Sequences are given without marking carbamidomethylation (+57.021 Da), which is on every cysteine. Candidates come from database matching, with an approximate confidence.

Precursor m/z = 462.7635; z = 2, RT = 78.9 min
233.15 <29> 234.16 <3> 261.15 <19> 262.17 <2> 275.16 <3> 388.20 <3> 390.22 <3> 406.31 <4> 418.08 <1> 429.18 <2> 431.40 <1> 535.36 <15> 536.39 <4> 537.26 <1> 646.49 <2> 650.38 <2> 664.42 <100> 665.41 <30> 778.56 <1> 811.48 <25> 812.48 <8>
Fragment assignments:
664.42 → y6
665.41 → y6 13C
233.15 → a2
811.48 → y7
261.15 → b2
535.36 → y5
812.48 → y7 13C
536.39 → y5 13C
406.31 → y7^2
390.22 → b3
275.16 → y3
388.20 → y4
646.49 → y6-18
650.38 → b5
537.26 → b4
Suggested sequence: IFEFLGAK
Match probability: 0.99
Modifications: none | Theoretical neutral mass: 923.5117 Da | Precursor error: +0.9 ppm | Matched intensity: 96% | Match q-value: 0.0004 | Protein: FMN-dependent NADH:quinone oxidoreductase (azoR, Q600K1) | Position in protein: 155-162 | Precursor neutral mass: 923.512 Da | Cleavage: one end was not made by the enzyme

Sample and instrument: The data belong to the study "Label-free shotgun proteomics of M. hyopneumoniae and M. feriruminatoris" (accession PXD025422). The study covers Mesomycoplasma hyopneumoniae 232 and Mycoplasma feriruminatoris. Sample conditions: strain: 232; material: cells; medium: Hayflick medium without glucose with 0.5% sodium pyruvate; time: 48 h growth. Digestion enzyme: trypsin. Fragmentation was carried out by CID, with LTQ Orbitrap Velos as the instrument. Fragment m/z values are accurate only to about 0.5.